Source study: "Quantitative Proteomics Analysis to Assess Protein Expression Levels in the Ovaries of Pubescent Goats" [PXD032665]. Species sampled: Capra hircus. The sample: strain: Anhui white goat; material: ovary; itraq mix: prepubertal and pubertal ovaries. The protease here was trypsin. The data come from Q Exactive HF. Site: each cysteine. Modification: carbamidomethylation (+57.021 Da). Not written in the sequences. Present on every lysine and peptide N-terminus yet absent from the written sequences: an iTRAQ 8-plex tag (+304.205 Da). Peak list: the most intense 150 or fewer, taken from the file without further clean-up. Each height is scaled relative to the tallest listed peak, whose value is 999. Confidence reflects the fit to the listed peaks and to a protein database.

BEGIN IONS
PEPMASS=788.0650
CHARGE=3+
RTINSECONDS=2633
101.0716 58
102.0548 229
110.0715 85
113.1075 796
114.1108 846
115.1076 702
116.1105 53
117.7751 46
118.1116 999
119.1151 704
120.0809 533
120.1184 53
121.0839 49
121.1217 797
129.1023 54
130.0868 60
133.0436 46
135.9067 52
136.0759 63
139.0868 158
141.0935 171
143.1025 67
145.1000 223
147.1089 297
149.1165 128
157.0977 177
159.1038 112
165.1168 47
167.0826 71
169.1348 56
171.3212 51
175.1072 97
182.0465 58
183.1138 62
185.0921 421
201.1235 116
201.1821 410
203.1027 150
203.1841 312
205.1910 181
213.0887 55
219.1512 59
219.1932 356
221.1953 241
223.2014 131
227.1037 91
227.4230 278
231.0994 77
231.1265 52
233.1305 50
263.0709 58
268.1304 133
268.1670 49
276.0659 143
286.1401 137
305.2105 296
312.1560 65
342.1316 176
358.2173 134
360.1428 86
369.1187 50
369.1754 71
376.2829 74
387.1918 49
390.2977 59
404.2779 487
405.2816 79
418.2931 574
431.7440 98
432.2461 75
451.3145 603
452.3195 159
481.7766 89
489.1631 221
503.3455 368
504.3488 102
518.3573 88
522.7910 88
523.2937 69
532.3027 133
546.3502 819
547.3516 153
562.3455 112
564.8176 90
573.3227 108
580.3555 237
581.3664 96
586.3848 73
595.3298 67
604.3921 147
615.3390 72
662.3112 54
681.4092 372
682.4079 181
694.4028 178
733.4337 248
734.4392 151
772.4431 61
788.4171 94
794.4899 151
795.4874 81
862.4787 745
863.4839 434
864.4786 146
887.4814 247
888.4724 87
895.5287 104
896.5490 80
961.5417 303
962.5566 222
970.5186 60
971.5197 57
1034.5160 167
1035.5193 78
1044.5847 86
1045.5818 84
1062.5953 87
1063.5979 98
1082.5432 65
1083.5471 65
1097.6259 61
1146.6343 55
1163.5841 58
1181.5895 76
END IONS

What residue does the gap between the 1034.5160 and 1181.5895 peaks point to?
Subtraction gives 147.0735, which matches the residue mass of phenylalanine (F) (147.0684).

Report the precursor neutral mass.
2361.173 Da, obtained as 3 × (m/z − 1.00728).

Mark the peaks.
101.0716 immonium Q | 102.0548 immonium E | 113.1075 tag reporter | 114.1108 tag reporter | 115.1076 tag reporter | 116.1105 tag reporter | 118.1116 tag reporter | 119.1151 tag reporter | 120.1184 tag reporter | 121.1217 tag reporter | 133.0436 immonium C(cam) | 305.2105 whole tag | 390.2977 a1 | 418.2931 b1 | 451.3145 y1 | 452.3195 y1 13C | 489.1631 int PEDM(ox) | 518.3573 a2 | 546.3502 b2 | 547.3516 b2 13C | 562.3455 y2-H2O | 580.3555 y2 | 694.4028 y3 | 772.4431 b4 | 887.4814 b5 | 1034.5160 b6 | 1035.5193 b6 13C | 1082.5432 y6 | 1083.5471 y6 13C | 1163.5841 b7-H2O | 1181.5895 b7

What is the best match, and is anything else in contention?
IQPEDM(ox)FVCDINEK (confidence 99%)
Likely interfering peptide: VVTEEVTTTTTTITEK (3+, m/z 787.77): 503.3455 b2 | 604.3921 b3 | 681.4092 y3 | 733.4337 b4 | 794.4899 y4 | 862.4787 b5 | 961.5417 b6 | 1062.5953 b7 | 1097.6259 y7